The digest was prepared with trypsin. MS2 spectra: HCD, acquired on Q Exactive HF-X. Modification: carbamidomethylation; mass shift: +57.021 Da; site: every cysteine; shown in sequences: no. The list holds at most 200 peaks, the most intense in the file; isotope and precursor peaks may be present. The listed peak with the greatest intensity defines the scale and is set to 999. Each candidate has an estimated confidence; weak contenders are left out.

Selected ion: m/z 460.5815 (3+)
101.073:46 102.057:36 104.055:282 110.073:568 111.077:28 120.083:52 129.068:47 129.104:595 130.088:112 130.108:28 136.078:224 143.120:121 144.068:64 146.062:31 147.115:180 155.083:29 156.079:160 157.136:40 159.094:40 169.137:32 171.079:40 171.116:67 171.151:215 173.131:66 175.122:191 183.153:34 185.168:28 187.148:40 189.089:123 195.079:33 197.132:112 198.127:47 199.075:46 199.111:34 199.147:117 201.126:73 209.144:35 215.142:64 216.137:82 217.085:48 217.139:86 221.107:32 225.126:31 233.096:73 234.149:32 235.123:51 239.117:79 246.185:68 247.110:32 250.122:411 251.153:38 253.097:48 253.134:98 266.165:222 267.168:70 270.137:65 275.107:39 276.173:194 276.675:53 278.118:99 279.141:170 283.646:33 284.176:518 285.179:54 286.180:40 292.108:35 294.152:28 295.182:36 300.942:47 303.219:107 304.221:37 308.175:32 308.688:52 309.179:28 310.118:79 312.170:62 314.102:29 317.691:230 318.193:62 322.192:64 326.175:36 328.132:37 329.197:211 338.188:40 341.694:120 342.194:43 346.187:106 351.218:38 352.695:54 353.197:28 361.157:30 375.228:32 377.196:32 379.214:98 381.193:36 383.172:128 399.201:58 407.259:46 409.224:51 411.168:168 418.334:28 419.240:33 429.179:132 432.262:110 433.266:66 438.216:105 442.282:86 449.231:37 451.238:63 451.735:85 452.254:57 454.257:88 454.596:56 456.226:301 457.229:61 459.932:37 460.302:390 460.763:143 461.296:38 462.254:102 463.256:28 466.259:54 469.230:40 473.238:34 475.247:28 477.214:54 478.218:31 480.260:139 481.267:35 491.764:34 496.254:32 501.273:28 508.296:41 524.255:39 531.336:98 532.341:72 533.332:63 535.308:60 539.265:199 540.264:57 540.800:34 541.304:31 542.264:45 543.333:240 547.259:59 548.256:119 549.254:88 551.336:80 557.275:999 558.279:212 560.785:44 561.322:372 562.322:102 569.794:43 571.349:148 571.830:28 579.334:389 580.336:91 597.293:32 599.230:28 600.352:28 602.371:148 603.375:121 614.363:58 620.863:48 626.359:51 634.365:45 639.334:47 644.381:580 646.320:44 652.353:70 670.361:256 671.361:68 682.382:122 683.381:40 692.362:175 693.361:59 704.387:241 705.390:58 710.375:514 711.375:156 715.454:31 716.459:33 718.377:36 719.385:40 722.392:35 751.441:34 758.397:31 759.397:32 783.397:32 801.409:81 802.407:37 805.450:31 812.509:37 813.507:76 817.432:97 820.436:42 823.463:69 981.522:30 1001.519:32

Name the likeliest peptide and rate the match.
1) AGIHTVMITGDHK	0.99

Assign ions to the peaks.
ion	m/z
y1	147.115
y2	284.176
y3	399.201
y4	456.226
y5	557.275
y5(2+)	279.141
y6	670.361
y7	801.409
y9	1001.519
y10(2+)	569.794
b2	129.068
b4	379.214
b5	480.260
b6	579.334
b7	710.375
b8	823.463
y1-H2O	129.104
y1-NH3	130.088
y2-H2O	266.165
y3-H2O	381.193
y4-H2O	438.216
y5-H2O	539.265
y5-H2O(2+)	270.137
y6-H2O	652.353
y7-H2O	783.397
y10-H2O(2+)	560.785
b5-H2O	462.254
b6-H2O	561.322
b7-H2O	692.362
b8-H2O	805.450
a2	101.073
a4	351.218
a6	551.336
a7	682.382
internal GI-CO	143.120
internal GI	171.116
internal TV-CO	173.131
internal IT-CO	187.148
internal IT-H2O	197.132
internal TV	201.126
internal IT	215.142
internal HT-H2O	221.107
internal HT	239.117
internal IH	251.153
internal DH	253.097
internal GIH	308.175
internal GDH	310.118
internal HTV	338.188
internal GIHT	409.224
internal TGDH	411.168
internal HTVM	469.230
Imm-M	104.055
Imm-H	110.073
Imm-H 13C	111.077
y1-H2O 13C	130.108
y2-H2O 13C	267.168
y2 13C	285.179
y4 13C	457.229
b5-H2O 13C	463.256
b5 13C	481.267
y5-H2O 13C	540.264
y5 13C	558.279
b6-H2O 13C	562.322
b6 13C	580.336
y6 13C	671.361
a7 13C	683.381
b7-H2O 13C	693.361
b7 13C	711.375
y7 13C	802.407
Probable second peptide in the scan: NYTTIPGR, 2+, precursor 461.25. Ions: y1 175.122, b2 278.118, y3 329.197, y4 442.282, y5 543.333, y6 644.381